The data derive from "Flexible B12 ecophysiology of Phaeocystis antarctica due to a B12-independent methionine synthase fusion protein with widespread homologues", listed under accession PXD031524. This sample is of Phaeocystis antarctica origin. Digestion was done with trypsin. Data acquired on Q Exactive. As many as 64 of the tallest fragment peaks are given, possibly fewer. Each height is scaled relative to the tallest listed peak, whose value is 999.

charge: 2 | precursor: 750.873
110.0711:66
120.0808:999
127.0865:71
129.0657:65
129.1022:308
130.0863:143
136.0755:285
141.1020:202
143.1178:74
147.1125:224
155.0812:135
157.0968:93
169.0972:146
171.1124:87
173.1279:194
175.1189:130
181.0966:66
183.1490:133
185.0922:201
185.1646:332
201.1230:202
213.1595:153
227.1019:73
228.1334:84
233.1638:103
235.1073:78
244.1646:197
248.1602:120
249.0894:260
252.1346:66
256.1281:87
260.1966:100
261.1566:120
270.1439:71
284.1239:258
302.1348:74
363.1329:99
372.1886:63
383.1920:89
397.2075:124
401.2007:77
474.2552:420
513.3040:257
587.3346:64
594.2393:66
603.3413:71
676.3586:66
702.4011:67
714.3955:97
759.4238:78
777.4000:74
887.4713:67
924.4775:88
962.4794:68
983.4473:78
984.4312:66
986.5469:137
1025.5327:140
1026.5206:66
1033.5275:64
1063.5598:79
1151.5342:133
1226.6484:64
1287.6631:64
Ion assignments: 147.1125 (y1), 244.1646 (y2), 513.3040 (y5), 676.3586 (y6), 777.4000 (y7), 924.4775 (y8), 1025.5327 (y9), 249.0894 (b2), 363.1329 (b3), 129.1022 (y1-H2O), 130.0863 (y1-NH3), 185.0922 (b2-CH4SO), 252.1346 (int. PTA-H2O), 270.1439 (int. PTA), 120.0808 (imm(F)), 136.0755 (imm(Y))
Ranked matches:
- M[+15.9949]TNITFTYPTAPK | 0.99
Modified residues: oxidation on M1 | Bond coverage: 9 of 12 | Order not shown by the fragments: M1-T2, P9-A11